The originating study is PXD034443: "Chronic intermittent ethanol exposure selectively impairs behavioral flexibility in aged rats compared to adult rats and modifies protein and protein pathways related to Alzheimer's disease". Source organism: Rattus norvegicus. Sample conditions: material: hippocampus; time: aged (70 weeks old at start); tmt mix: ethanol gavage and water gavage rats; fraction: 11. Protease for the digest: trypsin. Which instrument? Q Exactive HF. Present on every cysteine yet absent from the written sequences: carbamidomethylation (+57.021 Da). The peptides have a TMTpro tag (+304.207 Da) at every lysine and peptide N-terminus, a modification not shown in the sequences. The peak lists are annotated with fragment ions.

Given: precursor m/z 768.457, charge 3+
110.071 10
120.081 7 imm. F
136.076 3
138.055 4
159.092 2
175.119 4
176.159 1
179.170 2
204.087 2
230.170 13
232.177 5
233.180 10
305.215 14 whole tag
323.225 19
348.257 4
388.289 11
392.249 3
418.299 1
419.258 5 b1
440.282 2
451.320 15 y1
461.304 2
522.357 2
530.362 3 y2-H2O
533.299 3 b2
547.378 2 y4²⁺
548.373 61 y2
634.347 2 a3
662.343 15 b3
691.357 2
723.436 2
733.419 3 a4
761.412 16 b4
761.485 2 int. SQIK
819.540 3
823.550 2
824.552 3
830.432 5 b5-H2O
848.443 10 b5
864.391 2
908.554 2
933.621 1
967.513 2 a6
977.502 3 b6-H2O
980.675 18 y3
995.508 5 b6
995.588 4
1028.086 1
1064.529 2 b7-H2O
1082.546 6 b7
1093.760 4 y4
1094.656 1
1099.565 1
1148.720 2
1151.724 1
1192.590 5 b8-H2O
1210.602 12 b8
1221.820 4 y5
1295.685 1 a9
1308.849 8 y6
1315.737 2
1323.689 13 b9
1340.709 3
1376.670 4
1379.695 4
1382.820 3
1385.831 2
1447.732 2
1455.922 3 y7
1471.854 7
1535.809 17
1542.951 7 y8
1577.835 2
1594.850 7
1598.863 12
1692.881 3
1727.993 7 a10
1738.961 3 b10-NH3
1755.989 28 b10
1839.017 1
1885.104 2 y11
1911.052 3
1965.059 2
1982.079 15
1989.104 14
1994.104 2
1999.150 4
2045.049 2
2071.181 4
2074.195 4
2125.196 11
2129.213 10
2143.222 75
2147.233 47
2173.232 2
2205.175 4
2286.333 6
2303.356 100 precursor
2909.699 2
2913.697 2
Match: NNEVSFSQIKPK
Conf.: 99%
Chemical formula: C85[13C]21H174N20[15N]6O29 | Bond coverage: 11 of 11 | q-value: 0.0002 | Protein's organism: Rattus norvegicus | Measured neutral mass: 2302.349 Da | Order not shown by the fragments: none